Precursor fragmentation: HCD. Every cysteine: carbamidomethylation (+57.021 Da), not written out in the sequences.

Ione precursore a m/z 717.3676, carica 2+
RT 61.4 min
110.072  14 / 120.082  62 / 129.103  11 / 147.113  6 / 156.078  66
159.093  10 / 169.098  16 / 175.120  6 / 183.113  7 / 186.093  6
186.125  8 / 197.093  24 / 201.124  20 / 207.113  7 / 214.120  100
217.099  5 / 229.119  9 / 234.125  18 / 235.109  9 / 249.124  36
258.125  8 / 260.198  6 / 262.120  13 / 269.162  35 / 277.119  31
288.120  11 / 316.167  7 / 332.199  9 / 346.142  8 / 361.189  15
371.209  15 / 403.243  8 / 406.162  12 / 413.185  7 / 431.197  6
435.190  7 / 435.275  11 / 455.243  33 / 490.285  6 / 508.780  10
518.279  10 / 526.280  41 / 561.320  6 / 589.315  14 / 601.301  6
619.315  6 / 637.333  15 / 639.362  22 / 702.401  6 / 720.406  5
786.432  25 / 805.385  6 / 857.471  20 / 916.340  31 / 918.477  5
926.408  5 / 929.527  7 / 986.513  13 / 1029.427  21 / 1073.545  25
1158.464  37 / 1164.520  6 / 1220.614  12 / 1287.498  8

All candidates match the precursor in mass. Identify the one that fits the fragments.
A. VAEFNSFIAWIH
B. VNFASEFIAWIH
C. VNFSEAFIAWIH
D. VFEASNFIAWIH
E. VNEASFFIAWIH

C

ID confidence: 0.99
Marked peaks: 214.12 (b2), 156.08 (y1), 120.08 (imm F), 526.28 (y4), 269.16 (y2), 455.24 (y3), 1073.55 (y9), 786.43 (y6), 197.09 (b2-NH3), 639.36 (y5), 857.47 (y7), 234.13 (NF-CO internal), 361.19 (b3), 371.21 (IAW internal), 110.07 (imm H), 986.51 (y8), 262.12 (NF internal), 1220.61 (y10), 288.12 (SEA internal), 159.09 (imm W), 518.28 (FIAW internal), 235.11 (FS internal), 332.20 (AFI internal), 186.13 (a2), 258.13 (AW internal), 435.19 (FSEA internal), 207.11 (FS-CO internal), 431.20 (b4-NH3), 217.10 (FS-H2O internal)